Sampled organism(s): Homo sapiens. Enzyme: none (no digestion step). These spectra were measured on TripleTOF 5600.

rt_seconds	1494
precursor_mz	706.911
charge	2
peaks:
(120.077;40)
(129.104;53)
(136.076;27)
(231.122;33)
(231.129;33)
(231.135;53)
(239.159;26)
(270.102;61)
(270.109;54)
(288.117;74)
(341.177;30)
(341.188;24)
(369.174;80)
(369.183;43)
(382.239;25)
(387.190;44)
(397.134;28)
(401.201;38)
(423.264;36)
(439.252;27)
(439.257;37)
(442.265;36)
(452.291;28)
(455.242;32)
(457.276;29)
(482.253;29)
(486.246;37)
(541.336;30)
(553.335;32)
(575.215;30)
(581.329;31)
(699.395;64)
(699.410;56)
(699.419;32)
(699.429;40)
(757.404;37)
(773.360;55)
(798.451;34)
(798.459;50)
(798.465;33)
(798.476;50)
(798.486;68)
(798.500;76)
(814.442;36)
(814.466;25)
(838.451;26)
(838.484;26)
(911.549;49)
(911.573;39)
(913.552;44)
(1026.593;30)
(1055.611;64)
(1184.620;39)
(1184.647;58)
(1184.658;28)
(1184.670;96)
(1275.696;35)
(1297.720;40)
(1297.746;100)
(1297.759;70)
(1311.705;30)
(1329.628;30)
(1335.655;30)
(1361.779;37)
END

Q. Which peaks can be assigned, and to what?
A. 814.47 is y8, 913.55 is y9, 457.28 is y9++, 1026.59 is y10, 288.12 is b3, 387.19 is b4, 757.40 is b8, 1055.61 is b11, 1184.65 is b12, 1297.75 is b13, 270.11 is b3-H2O, 369.17 is b4-H2O, 482.25 is b5-H2O, 581.33 is b6-H2O, 838.45 is b9-H2O, 442.27 is internal KAEL

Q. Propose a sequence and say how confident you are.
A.
- ADTVIVGTVKAELP | 99%

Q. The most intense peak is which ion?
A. For m/z 1297.746, the assignment is b13: the first 13 residues (ADTVIVGTVKAEL), charge 1+.

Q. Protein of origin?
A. Tumor necrosis factor receptor superfamily member 8 (TNFRSF8, P28908), residues 522 to 535.

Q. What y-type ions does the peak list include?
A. y8, y9 and y10.